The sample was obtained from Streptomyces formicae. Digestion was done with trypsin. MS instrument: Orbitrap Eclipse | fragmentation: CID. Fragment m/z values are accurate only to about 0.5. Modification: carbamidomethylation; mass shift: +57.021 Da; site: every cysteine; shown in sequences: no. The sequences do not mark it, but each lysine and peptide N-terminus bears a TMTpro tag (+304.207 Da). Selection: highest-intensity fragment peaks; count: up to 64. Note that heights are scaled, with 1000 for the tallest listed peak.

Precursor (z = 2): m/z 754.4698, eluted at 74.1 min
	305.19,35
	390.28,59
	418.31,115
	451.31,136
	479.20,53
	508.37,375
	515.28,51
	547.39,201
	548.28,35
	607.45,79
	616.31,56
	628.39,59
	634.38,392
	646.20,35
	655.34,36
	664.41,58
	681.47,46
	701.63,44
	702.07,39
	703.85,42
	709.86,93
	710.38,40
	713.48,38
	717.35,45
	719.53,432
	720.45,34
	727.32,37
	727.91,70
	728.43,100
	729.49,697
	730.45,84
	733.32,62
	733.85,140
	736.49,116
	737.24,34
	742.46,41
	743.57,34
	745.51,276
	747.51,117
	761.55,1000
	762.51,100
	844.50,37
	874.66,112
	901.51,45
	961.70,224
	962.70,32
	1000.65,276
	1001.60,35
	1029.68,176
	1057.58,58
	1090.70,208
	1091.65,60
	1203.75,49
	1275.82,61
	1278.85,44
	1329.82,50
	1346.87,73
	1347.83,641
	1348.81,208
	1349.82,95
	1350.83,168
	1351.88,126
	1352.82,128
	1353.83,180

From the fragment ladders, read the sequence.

A neutral mass of 1506.925 Da follows from the precursor at m/z 754.4698 with charge 2+.

In the y series, reading runs from the C-terminus and begins at water plus a proton (19.018):
y1 451.31: +432.29 = K(+304.21)
y2 508.37: +57.06 = G
y3 607.45: +99.08 = V
y4 664.41: +56.96 = G
y5 761.55: +97.14 = P
y6 874.66: +113.11 = L/I
y7 961.70: +87.04 = S
y8 1090.70: +129.00 = E
Between the last y ion and the whole peptide (MH+): 417.23 = L/I with the terminal +304.21

b ladder, read from the N-terminal end, beginning with a proton (1.007):
b1 418.31: +417.30 = L/I with the terminal +304.21
b2 547.39: +129.08 = E
b3 634.38: +86.99 = S
b4 747.51: +113.13 = L/I
b5 844.50: +96.99 = P
b6 901.51: +57.01 = G
b7 1000.65: +99.14 = V
b8 1057.58: +56.93 = G
Mass difference, last b ion to MH+ minus H2O: 432.34 = K(+304.21)

Assigned peptide LESLPGVGK, theoretical mass 1506.927 Da. These steps cannot tell L from I.

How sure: almost certain
Fragment ions: y1 (451.31); y2 (508.37); y3 (607.45); y4 (664.41); y5 (761.55); y6 (874.66); y7 (961.70); y8 (1090.70); b1 (418.31); b2 (547.39); b3 (634.38); b4 (747.51); b5 (844.50); b6 (901.51); b7 (1000.65); b8 (1057.58); b4-H2O (729.49); a1 (390.28); a4 (719.53); a8 (1029.68); p-H2O(2+) (745.51); b2 M+1 (548.28); b4-H2O M+1 (730.45); y5 M+1 (762.51); y7 M+1 (962.70); b7 M+1 (1001.60); y8 M+1 (1091.65)